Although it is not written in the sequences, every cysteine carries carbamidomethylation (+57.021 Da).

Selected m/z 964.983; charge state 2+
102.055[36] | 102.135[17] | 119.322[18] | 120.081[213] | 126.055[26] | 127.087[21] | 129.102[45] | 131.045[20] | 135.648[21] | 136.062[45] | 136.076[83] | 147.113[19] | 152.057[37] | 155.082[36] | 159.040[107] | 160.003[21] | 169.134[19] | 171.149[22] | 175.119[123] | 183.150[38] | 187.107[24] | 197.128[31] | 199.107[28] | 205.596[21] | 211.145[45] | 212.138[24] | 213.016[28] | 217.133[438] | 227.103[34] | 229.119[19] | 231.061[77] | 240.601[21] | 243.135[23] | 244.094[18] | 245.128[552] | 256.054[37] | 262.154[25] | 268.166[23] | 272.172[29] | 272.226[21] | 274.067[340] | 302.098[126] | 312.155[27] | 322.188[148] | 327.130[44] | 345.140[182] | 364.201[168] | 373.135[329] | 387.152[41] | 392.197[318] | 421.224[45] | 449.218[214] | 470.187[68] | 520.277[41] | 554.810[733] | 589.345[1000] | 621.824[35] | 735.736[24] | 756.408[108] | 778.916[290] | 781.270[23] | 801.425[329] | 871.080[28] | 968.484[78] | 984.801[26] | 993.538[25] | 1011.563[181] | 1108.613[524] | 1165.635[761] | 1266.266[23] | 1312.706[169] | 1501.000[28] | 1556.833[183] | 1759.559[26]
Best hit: [Carbamyl]-DDVPFFGPPLPDPAVFR (confidence 99%)
Mods: carbamylation on the N-terminus; Monoisotopic mass: 1927.9468 Da; Explained intensity: 82%; Protein: Rap1 GTPase-activating protein 1 (RAP1GAP, P47736); Residues: 340-356; Species: Homo sapiens
Identified fragments:
  120.081 imm F
  127.087 GP-CO internal
  131.045 a1
  155.082 GP internal
  159.040 b1
  169.134 VP-CO internal
  175.119 y1
  183.150 PL-CO internal
  197.128 VP internal
  211.145 PL internal
  217.133 PF-CO internal
  245.128 PF internal
  256.054 b2-H2O
  268.166 PAV internal
  274.067 b2
  312.155 DVP internal
  322.188 y2
  345.140 a3
  373.135 b3
  392.197 PFF internal
  449.218 PFFG internal
  470.187 b4
  520.277 PPLPD internal
  554.810 y10^2
  589.345 y5
  778.916 y14^2
  801.425 y7
  1011.563 y9
  1108.613 y10
  1165.635 y11
  1312.706 y12
  1556.833 y14

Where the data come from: Taxonomy: Homo sapiens. Experimental condition: method: Q Exactive. Proteolysis was carried out with trypsin. The experiment used HCD for fragmentation.